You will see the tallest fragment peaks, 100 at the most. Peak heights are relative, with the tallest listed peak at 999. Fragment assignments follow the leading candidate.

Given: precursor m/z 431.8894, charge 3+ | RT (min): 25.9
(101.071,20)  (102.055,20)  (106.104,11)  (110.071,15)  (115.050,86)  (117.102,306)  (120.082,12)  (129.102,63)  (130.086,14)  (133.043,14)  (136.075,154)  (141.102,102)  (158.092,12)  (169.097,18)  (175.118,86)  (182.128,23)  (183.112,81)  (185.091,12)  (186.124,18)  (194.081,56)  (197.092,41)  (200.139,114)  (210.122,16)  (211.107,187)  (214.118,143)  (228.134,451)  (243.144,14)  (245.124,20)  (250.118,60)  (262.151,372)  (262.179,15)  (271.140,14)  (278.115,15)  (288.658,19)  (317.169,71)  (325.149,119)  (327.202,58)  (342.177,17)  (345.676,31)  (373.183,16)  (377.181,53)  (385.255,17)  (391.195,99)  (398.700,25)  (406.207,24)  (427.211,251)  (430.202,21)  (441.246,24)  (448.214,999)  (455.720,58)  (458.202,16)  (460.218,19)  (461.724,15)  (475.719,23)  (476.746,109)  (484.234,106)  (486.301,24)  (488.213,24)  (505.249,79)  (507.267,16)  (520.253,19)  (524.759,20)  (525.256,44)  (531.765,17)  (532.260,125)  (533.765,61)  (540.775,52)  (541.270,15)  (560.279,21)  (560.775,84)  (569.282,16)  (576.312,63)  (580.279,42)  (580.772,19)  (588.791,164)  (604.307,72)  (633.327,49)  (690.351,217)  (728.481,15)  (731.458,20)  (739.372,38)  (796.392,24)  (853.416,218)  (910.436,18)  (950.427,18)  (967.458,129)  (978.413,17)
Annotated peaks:
immonium Q 101.071
immonium E 102.055
immonium Y 136.075
y1-NH3 158.092
y1 175.118
int. VN-CO 186.124
a2 200.139
b2-H2O 210.122
b2-NH3 211.107
int. VN 214.118
b2 228.134
y2-NH3 245.124
int. NY-CO 250.118
y2 262.151
int. NY 278.115
b3 327.202
int. QVN 342.177
y5^2 345.676
y3-H2O 373.183
int. VNY 377.181
y3 391.195
int. YK[+114.0429] 406.207
y6^2 427.211
y4-H2O 430.202
b4 441.246
y4 448.214
y7-NH3^2 475.719
y7^2 484.234
int. NYK[+114.0429] 520.253
y8-H2O^2 524.759
y8-NH3^2 525.256
y8^2 533.765
b9^2 560.279
a5 576.312
y9-H2O^2 588.791
b5 604.307
y5 690.351
y6 853.416
y7-NH3 950.427
y7 967.458
Putative IDs:
1. VQVNYK[+114.0429]GESR | 0.99
Calculated monoisotopic mass: 1292.6473 Da; Share of listed intensity explained: 68%; Bond coverage: 8 of 9; Observed mass: 1292.646 Da; Residues whose order the peaks leave open: V1-Q2

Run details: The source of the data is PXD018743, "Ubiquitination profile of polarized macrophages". Derived from Mus musculus. The sample: material: macrophages; treatment: lipopolysaccharide; extract: K-ε-GG ubiquitin remnant peptide enrichment. The proteins were cleaved with trypsin. Recorded with HCD fragmentation (instrument: Q Exactive).